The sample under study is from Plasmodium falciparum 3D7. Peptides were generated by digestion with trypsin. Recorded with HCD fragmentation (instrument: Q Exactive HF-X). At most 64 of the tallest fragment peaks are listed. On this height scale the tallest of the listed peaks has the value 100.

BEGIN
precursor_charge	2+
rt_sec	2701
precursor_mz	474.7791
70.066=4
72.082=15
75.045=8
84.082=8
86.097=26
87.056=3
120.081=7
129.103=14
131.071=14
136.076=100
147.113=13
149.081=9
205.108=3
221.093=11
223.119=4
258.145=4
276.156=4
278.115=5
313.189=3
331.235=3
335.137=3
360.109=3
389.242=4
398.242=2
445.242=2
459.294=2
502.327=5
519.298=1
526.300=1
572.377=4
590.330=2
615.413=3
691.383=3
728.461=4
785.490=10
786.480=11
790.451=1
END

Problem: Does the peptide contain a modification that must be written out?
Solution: Modifications to report: none.

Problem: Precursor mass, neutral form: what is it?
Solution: It comes to 947.544 Da, via (m/z − 1.00728) × 2.

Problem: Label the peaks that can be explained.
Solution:
y1 147.11
y3 331.24
y4 459.29
y5 572.38
y7 728.46
y8 785.49
b2 221.09
b3 278.12
y1-H2O 129.10
LQA internal 313.19
GVLQ internal 398.24
immonium V 72.08
immonium K-NH3 84.08
immonium L/I 86.10
immonium Y 136.08

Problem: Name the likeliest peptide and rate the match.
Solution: YGGVLQAIK
Probability correct: 99%
Looks chimeric with: YGNILLEK, 2+, precursor 475.27. Ions: y2 276.16, b3 335.14, y3 389.24, y4 502.33, y5 615.41, y7 786.48